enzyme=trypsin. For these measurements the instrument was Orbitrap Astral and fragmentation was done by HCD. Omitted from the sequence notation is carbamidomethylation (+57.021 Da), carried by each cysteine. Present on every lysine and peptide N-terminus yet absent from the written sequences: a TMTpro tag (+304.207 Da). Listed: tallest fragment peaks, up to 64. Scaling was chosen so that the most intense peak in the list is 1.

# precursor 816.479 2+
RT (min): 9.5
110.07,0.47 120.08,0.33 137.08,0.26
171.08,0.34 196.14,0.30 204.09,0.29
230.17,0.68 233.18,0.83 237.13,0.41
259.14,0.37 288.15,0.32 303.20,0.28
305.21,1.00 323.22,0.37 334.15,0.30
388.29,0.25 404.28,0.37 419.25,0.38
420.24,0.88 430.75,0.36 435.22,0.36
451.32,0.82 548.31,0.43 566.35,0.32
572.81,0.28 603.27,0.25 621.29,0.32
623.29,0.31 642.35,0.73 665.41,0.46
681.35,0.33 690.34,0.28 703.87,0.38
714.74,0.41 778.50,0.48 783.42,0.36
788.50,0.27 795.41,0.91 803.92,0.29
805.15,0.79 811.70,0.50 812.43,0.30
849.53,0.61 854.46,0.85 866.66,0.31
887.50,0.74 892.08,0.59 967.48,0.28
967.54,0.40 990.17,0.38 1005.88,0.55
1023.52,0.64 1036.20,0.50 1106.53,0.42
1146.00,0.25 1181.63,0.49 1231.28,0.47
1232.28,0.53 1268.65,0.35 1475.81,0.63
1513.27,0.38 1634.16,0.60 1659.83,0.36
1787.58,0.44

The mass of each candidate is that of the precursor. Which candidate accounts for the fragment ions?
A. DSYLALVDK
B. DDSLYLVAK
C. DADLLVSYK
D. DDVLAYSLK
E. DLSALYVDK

It is A, DSYLALVDK. Matched fragment ions of the b and y series: 10 for A, 3 for B, 3 for C, 3 for D and 6 for E.

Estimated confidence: 99%
Assignments: 305.21 = cleaved tag; 420.24 = b1; 451.32 = y1; 566.35 = y2; 642.35 = a3; 665.41 = y3; 778.50 = y4; 783.42 = b4; 849.53 = y5; 854.46 = b5; 967.54 = b6; 1181.63 = b8